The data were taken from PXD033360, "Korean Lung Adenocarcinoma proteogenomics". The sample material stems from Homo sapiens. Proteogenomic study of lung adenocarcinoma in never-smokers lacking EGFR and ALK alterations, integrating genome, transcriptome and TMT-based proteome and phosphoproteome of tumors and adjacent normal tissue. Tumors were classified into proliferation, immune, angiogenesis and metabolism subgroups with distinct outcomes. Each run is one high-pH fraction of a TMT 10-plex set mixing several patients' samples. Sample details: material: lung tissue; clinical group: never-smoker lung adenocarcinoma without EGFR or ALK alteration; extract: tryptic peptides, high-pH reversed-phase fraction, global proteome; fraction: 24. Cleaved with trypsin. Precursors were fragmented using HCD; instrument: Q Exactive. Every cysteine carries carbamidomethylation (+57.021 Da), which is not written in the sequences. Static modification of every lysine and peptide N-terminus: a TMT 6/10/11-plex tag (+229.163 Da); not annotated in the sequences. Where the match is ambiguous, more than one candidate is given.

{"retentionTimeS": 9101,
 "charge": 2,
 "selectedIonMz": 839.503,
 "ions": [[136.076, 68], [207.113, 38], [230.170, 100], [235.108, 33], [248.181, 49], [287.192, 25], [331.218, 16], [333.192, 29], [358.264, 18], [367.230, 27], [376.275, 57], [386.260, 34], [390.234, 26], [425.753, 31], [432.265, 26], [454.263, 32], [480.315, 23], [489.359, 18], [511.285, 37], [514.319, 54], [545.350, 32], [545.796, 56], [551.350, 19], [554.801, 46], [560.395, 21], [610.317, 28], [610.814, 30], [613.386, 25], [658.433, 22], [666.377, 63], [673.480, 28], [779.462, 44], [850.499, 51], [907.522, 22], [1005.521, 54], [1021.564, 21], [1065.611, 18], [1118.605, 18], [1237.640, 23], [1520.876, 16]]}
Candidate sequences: {"GVQVNYDLALK": "99%"}
Mods: only the fixed ones | Chemical formula: C71[13C]8H130N16[15N]2O21 | Theoretical neutral mass: 1676.9867 Da | Matched intensity: 39% | Backbone bonds with an ion: 8 of 10 | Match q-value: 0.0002 | From protein: Protein sel-1 homolog 1 (SEL1L, Q9UBV2) | Measured neutral mass: 1676.991 Da | Stretches of unproven order: N5-D7
Labelled peaks: Y immonium 136.08, cleaved tag 230.17, b1 287.19, a2 358.26, y1 376.28, b2 386.26, y2 489.36, b3 514.32, y3 560.40, b4 613.39, y4 673.48, b7 1005.52, y7 1065.61, b8 1118.61